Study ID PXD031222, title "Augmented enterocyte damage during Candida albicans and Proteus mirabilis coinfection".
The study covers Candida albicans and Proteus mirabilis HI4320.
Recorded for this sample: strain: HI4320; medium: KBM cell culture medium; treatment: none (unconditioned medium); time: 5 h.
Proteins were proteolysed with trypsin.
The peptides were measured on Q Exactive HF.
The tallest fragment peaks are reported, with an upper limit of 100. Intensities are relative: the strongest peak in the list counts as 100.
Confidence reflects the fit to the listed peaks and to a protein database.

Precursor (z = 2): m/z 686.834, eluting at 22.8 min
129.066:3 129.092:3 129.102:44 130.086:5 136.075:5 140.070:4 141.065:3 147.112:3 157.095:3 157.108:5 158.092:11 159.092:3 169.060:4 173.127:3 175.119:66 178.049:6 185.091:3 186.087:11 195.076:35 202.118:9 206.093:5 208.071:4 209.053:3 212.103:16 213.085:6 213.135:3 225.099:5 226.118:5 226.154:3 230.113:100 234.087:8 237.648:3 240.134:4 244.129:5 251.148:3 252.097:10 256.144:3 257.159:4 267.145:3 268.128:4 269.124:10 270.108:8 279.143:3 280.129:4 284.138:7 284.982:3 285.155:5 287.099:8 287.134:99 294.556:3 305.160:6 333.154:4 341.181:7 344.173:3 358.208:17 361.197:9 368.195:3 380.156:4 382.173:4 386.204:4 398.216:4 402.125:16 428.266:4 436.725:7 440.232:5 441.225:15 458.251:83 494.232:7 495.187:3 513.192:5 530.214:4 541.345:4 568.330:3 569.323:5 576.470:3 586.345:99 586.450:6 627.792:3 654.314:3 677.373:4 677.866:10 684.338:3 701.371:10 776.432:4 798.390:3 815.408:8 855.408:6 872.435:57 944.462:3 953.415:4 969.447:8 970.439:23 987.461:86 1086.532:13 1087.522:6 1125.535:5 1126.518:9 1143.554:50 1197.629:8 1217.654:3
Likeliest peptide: TQGVN(+0.98)GNDKPWR, probability 99%
Modifications: deamidation on N5; Theoretical neutral mass: 1371.6531 Da; Intensity explained: 79%; Cleavages seen: 10 of 11; Source protein: FAD:protein FMN transferase (apbE, B4EUU0); Position in protein: 207-218; Measured neutral mass: 1371.653 Da
Labelled peaks: y1 at 175.119; y2 at 361.197; y3 at 458.251; y4 at 586.345; y5 at 701.371; y6 at 815.408; y7 at 872.435; y7++ at 436.725; y8 at 987.461; y8++ at 494.232; y9 at 1086.532; y10 at 1143.554; b2 at 230.113; b3 at 287.134; b4 at 386.204; y1-H2O at 157.108; y1-NH3 at 158.092; y2-NH3 at 344.173; y3-NH3 at 441.225; y4-NH3 at 569.323; y5-NH3 at 684.338; y6-NH3 at 798.390; y7-NH3 at 855.408; y8-H2O at 969.447; y8-NH3 at 970.439; y10-H2O at 1125.535; y10-NH3 at 1126.518; y11-NH3++ at 627.792; b2-H2O at 212.103; b2-NH3 at 213.085; b3-H2O at 269.124; b3-NH3 at 270.108; b4-H2O at 368.195; a2 at 202.118; a4 at 358.208; int. GV-CO at 129.102; int. GV at 157.095; int. QG at 186.087; int. KP at 226.154; int. DK at 244.129; int. PW-CO at 256.144; int. PW at 284.138; int. QGV at 285.155; int. N(+0.98)GN at 287.099; int. DKP at 341.181; int. N(+0.98)GND at 402.125; Imm-W at 159.092